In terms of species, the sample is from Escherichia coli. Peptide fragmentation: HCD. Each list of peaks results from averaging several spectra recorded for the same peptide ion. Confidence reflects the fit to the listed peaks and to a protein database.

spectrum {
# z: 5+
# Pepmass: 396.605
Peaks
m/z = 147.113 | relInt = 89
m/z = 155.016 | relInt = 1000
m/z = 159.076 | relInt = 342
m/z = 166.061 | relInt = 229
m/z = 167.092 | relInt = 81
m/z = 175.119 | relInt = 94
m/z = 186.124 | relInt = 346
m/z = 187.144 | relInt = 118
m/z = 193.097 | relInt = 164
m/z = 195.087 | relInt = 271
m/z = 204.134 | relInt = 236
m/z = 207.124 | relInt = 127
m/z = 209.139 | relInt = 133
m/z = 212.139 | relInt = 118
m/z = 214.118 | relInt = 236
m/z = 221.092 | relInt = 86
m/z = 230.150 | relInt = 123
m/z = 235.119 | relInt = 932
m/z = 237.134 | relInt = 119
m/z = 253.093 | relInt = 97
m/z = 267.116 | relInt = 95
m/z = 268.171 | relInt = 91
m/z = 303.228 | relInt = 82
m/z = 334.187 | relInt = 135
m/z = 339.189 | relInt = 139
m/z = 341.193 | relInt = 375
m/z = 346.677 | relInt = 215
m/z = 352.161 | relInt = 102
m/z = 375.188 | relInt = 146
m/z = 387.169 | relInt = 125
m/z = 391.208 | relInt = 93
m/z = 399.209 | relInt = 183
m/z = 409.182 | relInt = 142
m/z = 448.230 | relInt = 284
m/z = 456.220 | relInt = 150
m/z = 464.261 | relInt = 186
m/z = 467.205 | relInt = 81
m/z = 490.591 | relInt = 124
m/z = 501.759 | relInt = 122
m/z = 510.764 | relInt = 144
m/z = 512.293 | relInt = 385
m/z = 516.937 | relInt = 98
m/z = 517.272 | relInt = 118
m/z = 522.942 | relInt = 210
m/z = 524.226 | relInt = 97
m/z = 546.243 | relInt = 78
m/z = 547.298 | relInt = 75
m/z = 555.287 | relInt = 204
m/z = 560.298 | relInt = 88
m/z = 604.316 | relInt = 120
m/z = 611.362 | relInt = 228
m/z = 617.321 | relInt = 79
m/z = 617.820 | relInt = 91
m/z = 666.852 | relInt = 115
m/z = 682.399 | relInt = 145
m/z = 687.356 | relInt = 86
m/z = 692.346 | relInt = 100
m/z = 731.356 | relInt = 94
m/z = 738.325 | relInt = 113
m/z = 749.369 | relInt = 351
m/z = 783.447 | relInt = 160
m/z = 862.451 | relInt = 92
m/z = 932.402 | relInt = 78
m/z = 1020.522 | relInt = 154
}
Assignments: 147.11 is y1 +K, 167.09 is y3²⁺ +DA, 749.37 is b7, 375.19 is b7²⁺, 862.45 is b8 +I, 1020.52 is b10 +AS, 510.76 is b10²⁺, 617.32 is b6-H2O, 731.36 is b7-H2O, 501.76 is b10-H2O²⁺
Top candidate: AIQNAHNIASIAAANADDAK (0.90)
Mods: none
Calculated mass: 1977.9868 Da
Matched intensity: 12%
Bond coverage: 5 of 19
Order taken from the database: A1-N7, A9-S10, I11-D17, D18-A19